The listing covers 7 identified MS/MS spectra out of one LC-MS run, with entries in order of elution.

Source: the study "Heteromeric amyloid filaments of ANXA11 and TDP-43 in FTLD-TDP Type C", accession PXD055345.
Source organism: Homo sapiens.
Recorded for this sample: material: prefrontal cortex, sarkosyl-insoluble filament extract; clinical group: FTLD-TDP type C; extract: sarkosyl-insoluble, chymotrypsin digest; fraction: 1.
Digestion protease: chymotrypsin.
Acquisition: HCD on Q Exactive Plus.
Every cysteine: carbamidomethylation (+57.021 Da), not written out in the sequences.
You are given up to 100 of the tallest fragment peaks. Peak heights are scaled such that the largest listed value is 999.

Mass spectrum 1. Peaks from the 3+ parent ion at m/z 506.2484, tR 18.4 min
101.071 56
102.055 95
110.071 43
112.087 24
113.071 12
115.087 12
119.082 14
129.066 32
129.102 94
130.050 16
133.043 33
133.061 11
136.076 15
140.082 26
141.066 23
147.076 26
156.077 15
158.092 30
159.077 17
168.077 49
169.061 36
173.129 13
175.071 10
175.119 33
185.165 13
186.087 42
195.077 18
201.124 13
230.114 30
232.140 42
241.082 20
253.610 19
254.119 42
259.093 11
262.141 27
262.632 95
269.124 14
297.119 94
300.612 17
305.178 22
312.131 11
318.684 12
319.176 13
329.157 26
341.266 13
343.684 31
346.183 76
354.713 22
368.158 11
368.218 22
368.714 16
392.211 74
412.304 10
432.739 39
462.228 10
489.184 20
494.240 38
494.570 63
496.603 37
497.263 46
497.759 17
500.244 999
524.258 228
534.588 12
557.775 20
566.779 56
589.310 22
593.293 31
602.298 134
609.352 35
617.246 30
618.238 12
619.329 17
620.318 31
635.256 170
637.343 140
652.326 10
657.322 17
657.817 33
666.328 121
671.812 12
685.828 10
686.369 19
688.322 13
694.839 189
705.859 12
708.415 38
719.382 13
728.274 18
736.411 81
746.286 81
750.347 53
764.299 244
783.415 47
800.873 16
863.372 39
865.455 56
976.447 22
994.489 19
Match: QGQARLVEECNGR, 99%
Theoretical neutral mass: 1515.7212 Da; Bonds covered: 12 of 12; Observed mass: 1515.723 Da
Annotated peaks: {"175.119": "y1", "232.140": "y2", "346.183": "y3", "253.610": "y4 2+", "635.256": "y5", "764.299": "y6", "863.372": "y7", "976.447": "y8", "566.779": "y9 2+", "602.298": "y10 2+", "666.328": "y11 2+", "694.839": "y12 2+", "186.087": "b2", "671.812": "b12 2+", "329.157": "y3-NH3", "489.184": "y4-NH3", "617.246": "y5-H2O", "746.286": "y6-H2O", "557.775": "y9-H2O 2+", "593.293": "y10-H2O 2+", "657.322": "y11-H2O 2+", "657.817": "y11-NH3 2+", "685.828": "y12-H2O 2+", "168.077": "b2-H2O", "169.061": "b2-NH3", "297.119": "b3-NH3", "368.158": "b4-NH3", "524.258": "b5-NH3", "262.141": "b5-H2O 2+", "262.632": "b5-NH3 2+", "637.343": "b6-NH3", "318.684": "b6-H2O 2+", "319.176": "b6-NH3 2+", "736.411": "b7-NH3", "368.218": "b7-H2O 2+", "865.455": "b8-NH3", "432.739": "b8-H2O 2+", "994.489": "b9-NH3", "497.263": "b9-H2O 2+", "101.071": "a1", "158.092": "a2", "500.244": "parent-H2O 3+", "241.082": "internal EE-H2O", "259.093": "internal EE", "102.055": "immonium E", "112.087": "immonium R-NH3", "133.043": "immonium C(cam)"}

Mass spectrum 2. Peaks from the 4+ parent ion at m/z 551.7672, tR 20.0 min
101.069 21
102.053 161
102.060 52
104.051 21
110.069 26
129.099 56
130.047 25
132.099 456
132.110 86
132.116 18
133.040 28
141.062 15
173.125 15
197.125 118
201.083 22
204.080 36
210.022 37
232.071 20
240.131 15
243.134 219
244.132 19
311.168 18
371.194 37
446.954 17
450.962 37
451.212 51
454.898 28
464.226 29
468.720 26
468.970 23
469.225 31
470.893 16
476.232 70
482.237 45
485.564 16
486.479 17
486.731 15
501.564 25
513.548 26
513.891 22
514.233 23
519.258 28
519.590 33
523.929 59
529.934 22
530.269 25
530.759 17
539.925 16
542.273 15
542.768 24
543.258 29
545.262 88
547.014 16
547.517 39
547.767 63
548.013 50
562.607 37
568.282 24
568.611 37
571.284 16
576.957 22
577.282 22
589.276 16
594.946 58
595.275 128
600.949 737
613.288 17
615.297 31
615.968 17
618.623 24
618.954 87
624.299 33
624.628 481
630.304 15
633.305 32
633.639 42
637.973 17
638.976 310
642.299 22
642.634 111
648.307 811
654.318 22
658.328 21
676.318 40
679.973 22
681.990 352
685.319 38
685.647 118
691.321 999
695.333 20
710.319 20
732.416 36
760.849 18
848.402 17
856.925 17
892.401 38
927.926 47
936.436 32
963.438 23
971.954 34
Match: CAQHGRPPRPRNEEDAAEL with an M+1 precursor, 95%
Theoretical neutral mass: 2202.0348 Da; Bonds covered: 9 of 18; Observed mass: 2203.040 Da (M+1 peak)
Annotated peaks: {"232.071": "b2", "710.319": "b6", "530.759": "b9 2+", "519.590": "b13 3+", "562.607": "b14 3+", "600.949": "b15 3+", "936.436": "b16 2+", "624.628": "b16 3+", "971.954": "b17 2+", "648.307": "b17 3+", "691.321": "b18 3+", "243.134": "y2-H2O", "892.401": "b15-NH3 2+", "927.926": "b16-NH3 2+", "963.438": "b17-NH3 2+", "204.080": "a2", "547.014": "parent-H2O 4+", "110.069": "immonium H"}

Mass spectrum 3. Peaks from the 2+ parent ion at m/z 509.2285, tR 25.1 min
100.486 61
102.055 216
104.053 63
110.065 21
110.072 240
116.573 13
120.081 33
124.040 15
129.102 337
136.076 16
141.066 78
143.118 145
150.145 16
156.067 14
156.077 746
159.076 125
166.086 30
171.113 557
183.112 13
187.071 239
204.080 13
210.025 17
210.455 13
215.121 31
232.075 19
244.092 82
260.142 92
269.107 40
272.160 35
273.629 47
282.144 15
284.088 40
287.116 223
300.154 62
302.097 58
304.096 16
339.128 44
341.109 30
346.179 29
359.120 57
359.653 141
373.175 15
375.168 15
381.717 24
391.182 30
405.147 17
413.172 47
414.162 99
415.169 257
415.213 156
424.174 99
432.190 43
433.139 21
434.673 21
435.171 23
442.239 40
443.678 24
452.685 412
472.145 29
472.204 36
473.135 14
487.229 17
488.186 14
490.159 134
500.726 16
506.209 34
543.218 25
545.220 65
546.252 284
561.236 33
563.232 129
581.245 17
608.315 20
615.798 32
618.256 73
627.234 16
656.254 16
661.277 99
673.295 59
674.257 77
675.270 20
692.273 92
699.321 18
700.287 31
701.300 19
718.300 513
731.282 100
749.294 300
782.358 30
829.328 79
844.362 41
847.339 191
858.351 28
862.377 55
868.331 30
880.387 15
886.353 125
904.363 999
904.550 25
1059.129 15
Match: IGEGDMKMH, 99%
Theoretical neutral mass: 1016.4419 Da; Bonds covered: 8 of 8; Observed mass: 1016.442 Da
Annotated peaks: {"156.077": "y1", "287.116": "y2", "415.213": "y3", "546.252": "y4", "273.629": "y4 2+", "661.277": "y5", "718.300": "y6", "359.653": "y6 2+", "847.339": "y7", "424.174": "y7 2+", "904.363": "y8", "452.685": "y8 2+", "171.113": "b2", "300.154": "b3", "472.204": "b5", "862.377": "b8", "269.107": "y2-H2O", "700.287": "y6-H2O", "829.328": "y7-H2O", "415.169": "y7-H2O 2+", "886.353": "y8-H2O", "443.678": "y8-H2O 2+", "282.144": "b3-H2O", "844.362": "b8-H2O", "143.118": "a2", "272.160": "a3", "159.076": "internal GE-CO", "187.071": "internal GE", "244.092": "internal GEG", "260.142": "internal MK", "284.088": "internal EGD-H2O", "302.097": "internal EGD", "304.096": "internal GDM", "359.120": "internal GEGD", "375.168": "internal DMK", "391.182": "internal MKM", "432.190": "internal GDMK", "433.139": "internal EGDM", "506.209": "internal DMKM", "102.055": "immonium E", "104.053": "immonium M", "110.072": "immonium H"}

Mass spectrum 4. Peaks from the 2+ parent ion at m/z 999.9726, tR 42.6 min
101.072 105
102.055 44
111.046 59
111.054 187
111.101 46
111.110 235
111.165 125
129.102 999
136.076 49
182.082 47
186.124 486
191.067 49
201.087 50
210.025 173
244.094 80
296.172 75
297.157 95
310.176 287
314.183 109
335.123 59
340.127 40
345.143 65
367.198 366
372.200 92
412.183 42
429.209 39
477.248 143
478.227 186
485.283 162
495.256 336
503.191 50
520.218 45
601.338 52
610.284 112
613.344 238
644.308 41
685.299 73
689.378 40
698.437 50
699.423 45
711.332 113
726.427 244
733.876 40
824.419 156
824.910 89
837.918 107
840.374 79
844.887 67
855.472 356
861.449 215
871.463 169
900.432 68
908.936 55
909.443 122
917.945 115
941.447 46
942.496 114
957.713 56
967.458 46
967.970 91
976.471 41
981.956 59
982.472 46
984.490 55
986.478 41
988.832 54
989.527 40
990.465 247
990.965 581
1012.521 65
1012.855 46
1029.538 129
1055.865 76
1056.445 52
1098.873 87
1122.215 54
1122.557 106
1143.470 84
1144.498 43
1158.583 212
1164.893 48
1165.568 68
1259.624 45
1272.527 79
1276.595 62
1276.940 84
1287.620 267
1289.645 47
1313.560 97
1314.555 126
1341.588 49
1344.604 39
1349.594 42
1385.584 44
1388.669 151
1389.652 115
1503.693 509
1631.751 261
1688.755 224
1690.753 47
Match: RSGALQIESSEETDQGKY with an M+1 precursor, 99%
Theoretical neutral mass: 1996.9338 Da; Bonds covered: 14 of 17; Observed mass: 1997.931 Da (M+1 peak)
Annotated peaks: {"182.082": "y1", "310.176": "y2", "367.198": "y3", "495.256": "y4", "610.284": "y5", "711.332": "y6", "840.374": "y7", "1056.445": "y9", "1143.470": "y10", "1272.527": "y11", "372.200": "b4", "485.283": "b5", "613.344": "b6", "726.427": "b7", "855.472": "b8", "942.496": "b9", "1029.538": "b10", "1158.583": "b11", "1287.620": "b12", "644.308": "b12 2+", "1388.669": "b13", "1503.693": "b14", "1631.751": "b15", "1688.755": "b16", "844.887": "b16 2+", "908.936": "b17 2+", "477.248": "y4-H2O", "478.227": "y4-NH3", "520.218": "y9-NH3 2+", "900.432": "b17-NH3 2+", "1259.624": "a12", "990.465": "parent-H2O 2+", "990.965": "parent-NH3 2+", "186.124": "internal GK", "244.094": "internal DQ", "314.183": "internal QGK", "345.143": "internal TDQ", "429.209": "internal DQGK", "101.072": "immonium Q", "102.055": "immonium E", "136.076": "immonium Y", "909.443": "b17 2+ 13C"}

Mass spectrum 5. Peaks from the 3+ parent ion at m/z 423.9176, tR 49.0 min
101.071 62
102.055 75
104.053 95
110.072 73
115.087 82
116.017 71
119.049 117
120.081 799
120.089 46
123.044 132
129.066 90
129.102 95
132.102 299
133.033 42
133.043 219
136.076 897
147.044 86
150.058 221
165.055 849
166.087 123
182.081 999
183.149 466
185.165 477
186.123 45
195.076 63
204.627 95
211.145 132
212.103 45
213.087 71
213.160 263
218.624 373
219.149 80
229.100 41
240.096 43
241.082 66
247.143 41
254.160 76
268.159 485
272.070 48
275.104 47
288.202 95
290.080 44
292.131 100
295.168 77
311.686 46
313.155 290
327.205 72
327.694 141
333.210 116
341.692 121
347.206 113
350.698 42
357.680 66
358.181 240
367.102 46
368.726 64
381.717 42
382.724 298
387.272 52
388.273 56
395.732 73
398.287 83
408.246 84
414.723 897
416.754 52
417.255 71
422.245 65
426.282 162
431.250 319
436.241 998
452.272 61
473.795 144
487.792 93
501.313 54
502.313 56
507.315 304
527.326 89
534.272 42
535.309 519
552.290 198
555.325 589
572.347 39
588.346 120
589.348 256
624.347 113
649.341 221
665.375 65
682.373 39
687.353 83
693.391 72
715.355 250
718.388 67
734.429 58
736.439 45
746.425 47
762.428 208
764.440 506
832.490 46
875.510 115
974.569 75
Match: VLSKGHAAPILY with an M+1 precursor, 99%
Theoretical neutral mass: 1267.7289 Da; Bonds covered: 7 of 11; Observed mass: 1268.731 Da (M+1 peak)
Annotated peaks: {"182.081": "y1", "295.168": "y2", "408.246": "y3", "213.160": "b2", "311.686": "b6 2+", "347.206": "b7 2+", "764.440": "b8", "382.724": "b8 2+", "431.250": "b9 2+", "974.569": "b10", "487.792": "b10 2+", "746.425": "b8-H2O", "422.245": "b9-H2O 2+", "185.165": "a2", "110.072": "immonium H", "136.076": "immonium Y"}

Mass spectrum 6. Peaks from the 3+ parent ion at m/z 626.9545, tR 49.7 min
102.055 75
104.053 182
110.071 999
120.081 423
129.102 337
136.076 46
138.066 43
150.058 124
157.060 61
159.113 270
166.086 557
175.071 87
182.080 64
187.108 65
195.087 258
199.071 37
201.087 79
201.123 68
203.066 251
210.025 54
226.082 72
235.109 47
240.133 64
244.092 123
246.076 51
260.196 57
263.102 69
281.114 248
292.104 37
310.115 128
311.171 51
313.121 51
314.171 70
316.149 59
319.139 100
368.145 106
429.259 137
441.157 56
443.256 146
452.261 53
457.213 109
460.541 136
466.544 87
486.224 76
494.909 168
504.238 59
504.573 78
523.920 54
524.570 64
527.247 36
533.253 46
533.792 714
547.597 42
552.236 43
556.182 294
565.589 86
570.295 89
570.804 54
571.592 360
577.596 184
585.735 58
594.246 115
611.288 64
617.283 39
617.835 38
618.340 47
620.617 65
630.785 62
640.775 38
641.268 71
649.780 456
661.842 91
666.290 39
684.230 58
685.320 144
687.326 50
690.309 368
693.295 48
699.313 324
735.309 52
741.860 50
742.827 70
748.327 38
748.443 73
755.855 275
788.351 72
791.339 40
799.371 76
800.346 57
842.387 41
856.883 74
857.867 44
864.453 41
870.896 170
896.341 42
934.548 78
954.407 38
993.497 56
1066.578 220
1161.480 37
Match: HGDMDQSERNKVISDF with an M+1 precursor, 99%
Theoretical neutral mass: 1876.8374 Da; Bonds covered: 11 of 15; Observed mass: 1877.842 Da (M+1 peak)
Annotated peaks: {"166.086": "y1", "281.114": "y2", "368.145": "y3", "661.842": "y11 2+", "842.387": "y14 2+", "870.896": "y15 2+", "195.087": "b2", "310.115": "b3", "441.157": "b4", "556.182": "b5", "585.735": "b10 2+", "649.780": "b11 2+", "699.313": "b12 2+", "755.855": "b13 2+", "799.371": "b14 2+", "856.883": "b15 2+", "263.102": "y2-H2O", "292.104": "b3-H2O", "640.775": "b11-H2O 2+", "641.268": "b11-NH3 2+", "690.309": "b12-H2O 2+", "620.617": "parent-H2O 3+", "175.071": "internal SD-CO", "201.123": "internal IS", "203.066": "internal SD", "244.092": "internal DQ", "316.149": "internal ISD", "102.055": "immonium E", "104.053": "immonium M", "110.071": "immonium H", "120.081": "immonium F"}

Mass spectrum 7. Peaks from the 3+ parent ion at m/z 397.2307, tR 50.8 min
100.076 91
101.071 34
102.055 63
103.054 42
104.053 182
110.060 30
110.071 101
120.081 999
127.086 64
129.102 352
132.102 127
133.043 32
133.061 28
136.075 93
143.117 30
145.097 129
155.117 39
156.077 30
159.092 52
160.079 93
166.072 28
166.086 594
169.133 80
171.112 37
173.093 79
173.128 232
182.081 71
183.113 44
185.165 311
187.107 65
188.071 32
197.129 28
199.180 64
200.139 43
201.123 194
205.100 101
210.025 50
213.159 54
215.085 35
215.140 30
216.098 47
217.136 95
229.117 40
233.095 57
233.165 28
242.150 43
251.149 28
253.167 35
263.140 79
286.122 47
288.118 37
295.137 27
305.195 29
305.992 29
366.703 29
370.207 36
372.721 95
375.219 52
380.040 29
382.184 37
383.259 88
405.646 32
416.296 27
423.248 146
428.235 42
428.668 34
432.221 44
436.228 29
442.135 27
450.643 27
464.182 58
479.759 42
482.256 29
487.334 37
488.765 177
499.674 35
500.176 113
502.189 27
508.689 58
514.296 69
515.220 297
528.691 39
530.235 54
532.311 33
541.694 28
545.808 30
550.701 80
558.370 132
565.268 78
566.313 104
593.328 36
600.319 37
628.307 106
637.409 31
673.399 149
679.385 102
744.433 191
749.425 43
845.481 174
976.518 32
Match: VLMTADAAKRL with an M+1 precursor, 99%
Theoretical neutral mass: 1187.6696 Da; Bonds covered: 8 of 10; Observed mass: 1188.670 Da (M+1 peak)
Annotated peaks: {"132.102": "y1", "416.296": "y3", "487.334": "y4", "558.370": "y5", "673.399": "y6", "744.433": "y7", "372.721": "y7 2+", "845.481": "y8", "423.248": "y8 2+", "976.518": "y9", "488.765": "y9 2+", "213.159": "b2", "200.139": "y3-NH3 2+", "479.759": "y9-H2O 2+", "185.165": "a2", "288.118": "internal TAD", "104.053": "immonium M"}